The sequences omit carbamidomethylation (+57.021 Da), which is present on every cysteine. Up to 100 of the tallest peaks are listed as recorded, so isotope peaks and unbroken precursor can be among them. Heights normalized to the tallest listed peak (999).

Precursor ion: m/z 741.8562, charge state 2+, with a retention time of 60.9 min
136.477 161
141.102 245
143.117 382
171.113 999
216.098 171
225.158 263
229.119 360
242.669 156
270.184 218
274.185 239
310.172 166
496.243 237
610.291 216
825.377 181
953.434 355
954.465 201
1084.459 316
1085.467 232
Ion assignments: y2 (310.172), y3 (496.243), y4 (610.291), y6 (825.377), y8 (953.434), y9 (1084.459), b2 (171.113), a2 (143.117), y9 iso1 (1085.467)
Candidate: VAVEMGASQNWYK
Probability correct: 99%
Modified residues: none
Elemental formula: C66H99N17O20S
Theoretical neutral mass: 1481.6973 Da
Matched intensity: 61%
Bond coverage: 7 of 12
Taxon: Streptococcus pneumoniae
Order not fixed by the main ion series: V1-A2, V3-E4, G6-A7, S8-Q9, Y12-K13

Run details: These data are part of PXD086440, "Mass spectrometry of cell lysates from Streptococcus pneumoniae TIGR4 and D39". Organisms in this study: Streptococcus pneumoniae TIGR4 and Streptococcus pneumoniae D39. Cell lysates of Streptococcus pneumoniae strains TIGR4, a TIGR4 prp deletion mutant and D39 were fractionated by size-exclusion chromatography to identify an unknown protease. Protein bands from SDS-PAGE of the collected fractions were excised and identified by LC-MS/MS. Conditions of this sample: strain: D39; genotype: wild type; material: cell lysate; extract: size-exclusion fractions 4-5, >10 kDa, SDS-PAGE band. The protease used was trypsin. What were the spectra measured on? Q Exactive HF.